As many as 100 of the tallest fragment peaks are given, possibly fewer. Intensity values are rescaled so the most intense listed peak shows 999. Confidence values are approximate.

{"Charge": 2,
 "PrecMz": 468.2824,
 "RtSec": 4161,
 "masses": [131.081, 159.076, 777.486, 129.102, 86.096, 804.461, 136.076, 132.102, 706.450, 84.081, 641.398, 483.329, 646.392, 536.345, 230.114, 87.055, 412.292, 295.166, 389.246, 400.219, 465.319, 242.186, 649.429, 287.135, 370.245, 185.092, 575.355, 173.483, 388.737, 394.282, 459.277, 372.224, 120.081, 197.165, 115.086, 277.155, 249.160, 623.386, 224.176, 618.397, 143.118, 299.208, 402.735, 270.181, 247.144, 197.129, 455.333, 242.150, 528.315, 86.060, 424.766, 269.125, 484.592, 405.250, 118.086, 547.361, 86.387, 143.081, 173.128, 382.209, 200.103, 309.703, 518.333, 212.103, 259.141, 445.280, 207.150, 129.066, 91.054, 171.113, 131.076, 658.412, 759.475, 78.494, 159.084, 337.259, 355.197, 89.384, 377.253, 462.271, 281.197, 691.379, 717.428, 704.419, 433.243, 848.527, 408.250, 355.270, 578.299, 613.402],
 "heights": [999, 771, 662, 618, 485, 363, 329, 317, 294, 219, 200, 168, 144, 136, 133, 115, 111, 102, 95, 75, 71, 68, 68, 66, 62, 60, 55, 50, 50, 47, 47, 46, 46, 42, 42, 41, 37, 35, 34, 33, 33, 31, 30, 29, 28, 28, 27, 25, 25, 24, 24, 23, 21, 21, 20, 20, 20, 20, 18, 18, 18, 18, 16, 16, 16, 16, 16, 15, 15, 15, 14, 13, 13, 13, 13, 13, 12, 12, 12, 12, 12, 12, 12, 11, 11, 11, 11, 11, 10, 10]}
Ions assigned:
m/z 131.08: a2+
m/z 159.08: b2+
m/z 777.49: y7+
m/z 86.10: immonium L/I
m/z 804.46: b8+
m/z 136.08: immonium Y
m/z 132.10: y1+
m/z 706.45: y6+
m/z 84.08: immonium K-NH3
m/z 641.40: b7+
m/z 536.35: y4+
m/z 230.11: b3+
m/z 412.29: int(GLKL)
m/z 295.17: y2+
m/z 389.25: y7++
m/z 400.22: b5+
m/z 242.19: int(LK)
m/z 649.43: y5+
m/z 287.14: b4+
m/z 370.25: int(AGLK)
m/z 459.28: prec-H2O++
m/z 372.22: a5+
m/z 115.09: int(AA-CO)
m/z 277.16: y2-H2O+
m/z 623.39: b7-H2O+
m/z 143.12: int(GL-CO)
m/z 299.21: int(GLK)
m/z 402.74: b8++
m/z 242.15: int(AGL)
m/z 528.32: b6+
m/z 424.77: y8++
m/z 269.13: b4-H2O+
m/z 405.25: int(KLY)
m/z 143.08: int(AA)
m/z 382.21: b5-H2O+
m/z 200.10: int(AAG)
m/z 518.33: y4-H2O+
m/z 212.10: b3-H2O+
m/z 259.14: a4+
m/z 129.07: int(AG)
m/z 171.11: int(GL)
m/z 848.53: y8+
m/z 408.25: y3+
m/z 355.27: int(LKL)
m/z 613.40: a7+
Peptide call: SAAGLKLYL
Assignment confidence: high, 99%
Mods: none
Calculated mass: 934.5488 Da
Intensity explained: 75%
Cleavages seen: 8 of 8
Protein's organism: Homo sapiens
Residues the ladder does not order: none

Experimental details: The biological material was derived from Homo sapiens. Protease treatment was omitted before the peptides were measured. MS2 spectra: HCD, acquired on Orbitrap Fusion.